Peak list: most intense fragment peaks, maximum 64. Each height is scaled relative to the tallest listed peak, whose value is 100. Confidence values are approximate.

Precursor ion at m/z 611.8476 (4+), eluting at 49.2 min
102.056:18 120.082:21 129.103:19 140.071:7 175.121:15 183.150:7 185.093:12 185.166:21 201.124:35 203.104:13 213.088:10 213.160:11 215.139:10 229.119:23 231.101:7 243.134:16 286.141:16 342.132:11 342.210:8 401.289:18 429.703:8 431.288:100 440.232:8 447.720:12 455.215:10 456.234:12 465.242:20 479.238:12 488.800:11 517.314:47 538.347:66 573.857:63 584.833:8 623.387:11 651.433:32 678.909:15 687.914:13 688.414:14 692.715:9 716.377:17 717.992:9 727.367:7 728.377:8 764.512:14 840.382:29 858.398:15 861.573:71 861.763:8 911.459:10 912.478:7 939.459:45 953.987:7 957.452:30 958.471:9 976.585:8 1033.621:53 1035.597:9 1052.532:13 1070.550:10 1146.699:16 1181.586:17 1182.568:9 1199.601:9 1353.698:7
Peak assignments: [(102.056, "a1"), (175.121, "y1"), (185.166, "int VI-CO"), (201.124, "int LD-CO"), (203.104, "a2"), (213.088, "b2-H2O"), (213.160, "int VI"), (215.139, "int EL-CO"), (229.119, "int LD"), (231.101, "b2"), (243.134, "int EL"), (286.141, "int IGD"), (342.132, "b3-H2O"), (401.289, "y3"), (429.703, "b7²⁺"), (431.288, "y7²⁺"), (455.215, "b4-H2O"), (479.238, "b8²⁺"), (488.800, "y8²⁺"), (517.314, "y9²⁺"), (538.347, "y4"), (573.857, "y10²⁺"), (623.387, "y11²⁺"), (651.433, "y5"), (678.909, "y12-H2O²⁺"), (687.914, "y12²⁺"), (688.414, "y12²⁺ iso1"), (764.512, "y6"), (840.382, "b7-H2O"), (858.398, "b7"), (861.573, "y7"), (939.459, "b8-H2O"), (957.452, "b8"), (976.585, "y8"), (1033.621, "y9"), (1052.532, "b9-H2O"), (1070.550, "b9"), (1146.699, "y10"), (1181.586, "b10-H2O"), (1182.568, "b10-NH3"), (1199.601, "b10")]
Top hit: ETELDRNVIEVIGDPLIHLLR
Posterior probability: 99%
Modifications: none | Intensity explained: 80% | Measured neutral mass: 2443.361 Da | Residues the ladder does not order: E1-T2, E3-N7

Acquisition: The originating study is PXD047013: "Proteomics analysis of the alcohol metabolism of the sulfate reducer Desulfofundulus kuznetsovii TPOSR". Sample origin: Desulfofundulus sp. TPOSR. The study asks which enzymes a newly isolated thermophilic sulfate reducer uses to oxidise methanol, since its methyl transferase operon is incomplete. Cells were grown with sulfate and methanol, ethanol or lactate as electron donor, in medium with or without cobalt and vitamin B12, and whole-cell proteomes were compared by label-free quantification. Sample conditions: strain: TPOSR (DSM 110707); genome: GCF_011393055.1; material: cells; treatment: lactate (20 mM) as electron donor; time: mid-exponential phase. Proteins were subjected to digestion with trypsin. These are HCD spectra acquired on Orbitrap Exploris 480.